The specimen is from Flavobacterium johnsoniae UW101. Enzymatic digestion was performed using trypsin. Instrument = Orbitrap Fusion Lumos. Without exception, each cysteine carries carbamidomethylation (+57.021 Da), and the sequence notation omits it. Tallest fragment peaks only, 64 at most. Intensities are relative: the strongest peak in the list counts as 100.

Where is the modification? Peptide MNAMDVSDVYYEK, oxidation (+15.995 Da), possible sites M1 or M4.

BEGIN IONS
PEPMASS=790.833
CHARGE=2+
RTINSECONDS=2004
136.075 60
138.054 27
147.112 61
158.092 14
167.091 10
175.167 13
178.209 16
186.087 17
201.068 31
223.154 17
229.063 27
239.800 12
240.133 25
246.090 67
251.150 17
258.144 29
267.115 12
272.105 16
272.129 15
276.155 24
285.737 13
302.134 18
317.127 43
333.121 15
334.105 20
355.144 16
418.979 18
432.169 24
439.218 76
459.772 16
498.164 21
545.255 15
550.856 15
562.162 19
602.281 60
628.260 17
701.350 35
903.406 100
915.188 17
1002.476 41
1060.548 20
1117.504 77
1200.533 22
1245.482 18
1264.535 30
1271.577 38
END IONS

The residue carrying it is M4: MNAM[+15.9949]DVSDVYYEK. M4 fits b2 at 246.090, b3 at 317.127 and y10 at 1264.535; the alternative, M1, fails to.

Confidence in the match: almost certain
Ion assignments:
136.08 → imm. Y
147.11 → y1
158.09 → NA-CO internal
186.09 → NA internal
229.06 → b2-NH3
246.09 → b2
258.14 → y2-H2O
276.16 → y2
302.13 → DVS internal
317.13 → b3
333.12 → NAM[+15.9949] internal
334.11 → AM[+15.9949]D internal
439.22 → y3
562.16 → b5-NH3
602.28 → y4
701.35 → y5
903.41 → y7
1002.48 → y8
1117.50 → y9
1200.53 → y10-CH4SO
1264.54 → y10
1271.58 → y11-CH4SO